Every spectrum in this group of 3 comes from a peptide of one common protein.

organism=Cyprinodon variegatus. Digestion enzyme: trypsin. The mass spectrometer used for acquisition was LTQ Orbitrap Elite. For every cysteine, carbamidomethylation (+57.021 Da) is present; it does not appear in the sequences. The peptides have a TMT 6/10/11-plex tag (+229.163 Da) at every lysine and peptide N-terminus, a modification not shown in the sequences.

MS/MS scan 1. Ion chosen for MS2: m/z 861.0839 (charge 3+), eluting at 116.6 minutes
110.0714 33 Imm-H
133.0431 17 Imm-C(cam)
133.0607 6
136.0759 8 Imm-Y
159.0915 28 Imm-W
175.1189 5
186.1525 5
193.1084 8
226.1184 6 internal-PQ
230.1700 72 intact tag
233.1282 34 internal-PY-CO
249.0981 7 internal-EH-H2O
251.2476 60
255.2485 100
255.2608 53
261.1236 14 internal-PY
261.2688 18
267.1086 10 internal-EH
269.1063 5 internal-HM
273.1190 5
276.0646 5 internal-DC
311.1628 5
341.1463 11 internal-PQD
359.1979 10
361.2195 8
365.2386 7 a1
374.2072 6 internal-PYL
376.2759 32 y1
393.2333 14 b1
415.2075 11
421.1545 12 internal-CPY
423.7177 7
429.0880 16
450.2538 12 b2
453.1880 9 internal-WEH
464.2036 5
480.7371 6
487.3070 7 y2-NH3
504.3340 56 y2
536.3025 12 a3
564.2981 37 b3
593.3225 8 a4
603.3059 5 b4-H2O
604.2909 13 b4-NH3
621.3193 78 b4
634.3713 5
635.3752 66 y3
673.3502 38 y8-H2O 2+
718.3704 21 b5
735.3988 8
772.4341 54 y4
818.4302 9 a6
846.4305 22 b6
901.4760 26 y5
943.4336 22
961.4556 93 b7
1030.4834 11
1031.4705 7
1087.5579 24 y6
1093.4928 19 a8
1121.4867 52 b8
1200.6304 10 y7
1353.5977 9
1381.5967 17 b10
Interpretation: YGNGPQDCPYLWEHMQK, near certain, 99%

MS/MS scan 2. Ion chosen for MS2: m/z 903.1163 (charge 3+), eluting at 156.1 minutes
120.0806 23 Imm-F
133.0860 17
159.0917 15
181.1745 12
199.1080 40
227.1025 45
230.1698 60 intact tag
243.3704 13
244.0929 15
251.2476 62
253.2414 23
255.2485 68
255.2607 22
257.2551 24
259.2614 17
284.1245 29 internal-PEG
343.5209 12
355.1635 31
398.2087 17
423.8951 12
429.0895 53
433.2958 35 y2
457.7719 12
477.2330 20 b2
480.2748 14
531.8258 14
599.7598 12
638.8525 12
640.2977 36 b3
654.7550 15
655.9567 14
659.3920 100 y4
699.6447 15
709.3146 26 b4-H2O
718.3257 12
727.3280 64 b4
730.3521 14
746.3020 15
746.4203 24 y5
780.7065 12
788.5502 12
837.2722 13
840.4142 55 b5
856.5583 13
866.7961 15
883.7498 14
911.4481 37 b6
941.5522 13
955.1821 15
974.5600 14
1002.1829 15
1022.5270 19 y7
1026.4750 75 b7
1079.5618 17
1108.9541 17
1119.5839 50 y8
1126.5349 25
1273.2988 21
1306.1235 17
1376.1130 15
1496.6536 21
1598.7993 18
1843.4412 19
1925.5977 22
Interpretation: SCYSLADQLSFSPEFSPEGK, near certain, 99%

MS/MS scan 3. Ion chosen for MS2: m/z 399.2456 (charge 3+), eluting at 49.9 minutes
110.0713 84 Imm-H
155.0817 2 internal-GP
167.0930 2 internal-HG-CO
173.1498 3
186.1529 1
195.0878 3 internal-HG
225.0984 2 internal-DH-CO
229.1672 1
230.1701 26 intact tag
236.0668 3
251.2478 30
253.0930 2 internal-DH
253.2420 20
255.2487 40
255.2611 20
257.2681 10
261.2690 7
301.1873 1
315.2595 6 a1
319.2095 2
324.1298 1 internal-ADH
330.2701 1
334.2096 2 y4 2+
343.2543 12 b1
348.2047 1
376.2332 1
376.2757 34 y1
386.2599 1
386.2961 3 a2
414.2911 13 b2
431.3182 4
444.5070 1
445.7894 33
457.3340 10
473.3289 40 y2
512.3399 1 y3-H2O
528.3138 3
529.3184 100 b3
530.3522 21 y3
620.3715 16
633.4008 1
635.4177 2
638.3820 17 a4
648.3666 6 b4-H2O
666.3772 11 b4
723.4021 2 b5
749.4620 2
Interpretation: LADHGPK, near certain, 99%

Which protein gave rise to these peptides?
Amylo-alpha-1, 6-glucosidase, 4-alpha-glucanotransferase a (A0A3Q2DR60).

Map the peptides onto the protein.
SCYSLADQLSFSPEFSPEGK (173-192), LADHGPK (407-413), YGNGPQDCPYLWEHMQK (493-509).

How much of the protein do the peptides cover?
Sequence coverage is 7% (44 of 593 residues).